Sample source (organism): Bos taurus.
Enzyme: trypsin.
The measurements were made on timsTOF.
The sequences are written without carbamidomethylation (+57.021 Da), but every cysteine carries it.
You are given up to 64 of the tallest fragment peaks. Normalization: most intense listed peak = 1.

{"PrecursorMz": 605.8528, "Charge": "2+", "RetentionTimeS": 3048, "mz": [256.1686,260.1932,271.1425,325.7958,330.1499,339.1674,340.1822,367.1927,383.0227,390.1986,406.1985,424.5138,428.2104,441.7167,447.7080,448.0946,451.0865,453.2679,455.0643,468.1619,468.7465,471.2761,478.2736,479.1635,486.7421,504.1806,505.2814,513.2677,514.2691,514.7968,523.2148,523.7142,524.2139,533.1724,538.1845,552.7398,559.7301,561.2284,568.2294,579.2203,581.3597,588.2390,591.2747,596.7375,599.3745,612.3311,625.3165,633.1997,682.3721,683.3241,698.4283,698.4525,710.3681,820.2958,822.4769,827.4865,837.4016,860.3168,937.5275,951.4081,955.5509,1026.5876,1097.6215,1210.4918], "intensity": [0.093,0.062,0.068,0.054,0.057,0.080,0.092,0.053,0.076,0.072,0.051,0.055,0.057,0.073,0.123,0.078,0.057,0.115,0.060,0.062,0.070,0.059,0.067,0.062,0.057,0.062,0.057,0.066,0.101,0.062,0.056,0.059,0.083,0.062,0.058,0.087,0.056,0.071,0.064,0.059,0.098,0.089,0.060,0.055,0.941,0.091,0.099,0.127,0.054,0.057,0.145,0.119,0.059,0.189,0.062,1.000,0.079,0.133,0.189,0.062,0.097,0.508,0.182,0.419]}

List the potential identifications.
IAAQEVPIEIK
Estimated probability: 99%

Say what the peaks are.
b3 (256.1686); y2 (260.1932); int. AAQ (271.1425); b4-NH3 (367.1927); int. PIEI (453.2679); y8(2+) (478.2736); y9-NH3(2+) (505.2814); b5 (513.2677); y5-H2O (581.3597); y5 (599.3745); b6 (612.3311); y6 (698.4525); b8 (822.4769); y7 (827.4865); y8-H2O (937.5275); y8 (955.5509); y9 (1026.5876); y10 (1097.6215)

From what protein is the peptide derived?
Acyl-coenzyme A thioesterase 8 (ACOT8, F6RWU6), residues 176 to 186.

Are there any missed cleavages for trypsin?
No missed sites.

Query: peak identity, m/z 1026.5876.
That peak, m/z 1026.5876, is y9: the last 9 residues (AQEVPIEIK), charge 1+.